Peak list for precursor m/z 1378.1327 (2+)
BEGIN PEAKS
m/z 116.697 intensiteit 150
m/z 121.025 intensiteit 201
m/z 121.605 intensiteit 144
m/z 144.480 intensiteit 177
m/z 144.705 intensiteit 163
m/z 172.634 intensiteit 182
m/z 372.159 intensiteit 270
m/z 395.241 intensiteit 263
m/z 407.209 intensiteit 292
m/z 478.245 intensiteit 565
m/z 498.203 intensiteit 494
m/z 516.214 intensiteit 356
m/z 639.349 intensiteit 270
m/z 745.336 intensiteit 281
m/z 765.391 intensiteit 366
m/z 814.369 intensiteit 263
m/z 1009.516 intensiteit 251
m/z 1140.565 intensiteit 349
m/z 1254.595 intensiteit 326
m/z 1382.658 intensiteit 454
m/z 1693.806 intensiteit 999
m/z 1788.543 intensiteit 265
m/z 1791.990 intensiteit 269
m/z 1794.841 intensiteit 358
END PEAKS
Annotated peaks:
  407.209 y3
  478.245 y4
  765.391 y7
  1009.516 y9
  1140.565 y10
  1254.595 y11
  1382.658 y12
  1693.806 y15
  1794.841 y16
  372.159 b3
  516.214 b5
  814.369 b8
  498.203 b5-H2O
Top hit: [Gln->pyro-Glu]-QM[Oxidation]LSGIQGM[Oxidation]TPDVQNMMLSSIATMR
Certainty: 50%
Competing matches: [Gln->pyro-Glu]-QM[Oxidation]LSGIQGM[Oxidation]TPDVQNMMLSSLATMR [50%]
Neutral mass: 2754.251 Da

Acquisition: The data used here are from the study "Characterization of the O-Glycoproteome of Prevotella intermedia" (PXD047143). The biological source of the sample is Prevotella intermedia ATCC 25611 = DSM 20706. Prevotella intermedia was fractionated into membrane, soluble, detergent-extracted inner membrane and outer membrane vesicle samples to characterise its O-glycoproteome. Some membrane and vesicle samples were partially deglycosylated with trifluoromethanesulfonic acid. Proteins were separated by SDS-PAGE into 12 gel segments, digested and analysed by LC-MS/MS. Recorded for this sample: strain: ATCC 25611. Proteins were proteolysed with trypsin. Data were collected on Orbitrap Fusion Lumos.